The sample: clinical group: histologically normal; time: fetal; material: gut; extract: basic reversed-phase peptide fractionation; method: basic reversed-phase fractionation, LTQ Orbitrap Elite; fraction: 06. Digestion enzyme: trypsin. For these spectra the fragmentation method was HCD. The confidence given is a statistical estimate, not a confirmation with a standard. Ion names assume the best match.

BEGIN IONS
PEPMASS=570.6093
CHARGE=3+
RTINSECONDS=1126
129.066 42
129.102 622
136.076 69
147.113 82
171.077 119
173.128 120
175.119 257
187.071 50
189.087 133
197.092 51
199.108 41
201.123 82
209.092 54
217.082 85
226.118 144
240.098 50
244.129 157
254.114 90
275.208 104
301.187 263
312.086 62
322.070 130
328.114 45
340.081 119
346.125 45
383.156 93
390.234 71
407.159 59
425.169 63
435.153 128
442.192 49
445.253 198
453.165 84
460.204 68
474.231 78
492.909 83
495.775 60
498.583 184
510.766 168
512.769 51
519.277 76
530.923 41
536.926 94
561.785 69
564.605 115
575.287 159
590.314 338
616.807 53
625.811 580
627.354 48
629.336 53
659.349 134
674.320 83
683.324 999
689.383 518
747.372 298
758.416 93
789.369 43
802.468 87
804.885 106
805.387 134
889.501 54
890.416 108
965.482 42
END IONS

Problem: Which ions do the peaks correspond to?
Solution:
- y1, 175.12
- y8^2, 510.77
- y9^2, 575.29
- y10^2, 625.81
- y11^2, 683.32
- y12^2, 747.37
- y12^3, 498.58
- y13^2, 804.89
- y13^3, 536.93
- b2, 217.08
- b4, 460.20
- y5-NH3, 629.34
- y6-NH3, 789.37
- y7-NH3, 890.42
- y10-H2O^2, 616.81
- y11-H2O^2, 674.32
- b4-H2O, 442.19
- a2, 189.09
- p-H2O^3, 564.61
- int. DTE-H2O, 328.11
- int. DTE, 346.13
- y13^2+i, 805.39

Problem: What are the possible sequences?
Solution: TDKDTEITC(cam)SERVR
Certainty: 99%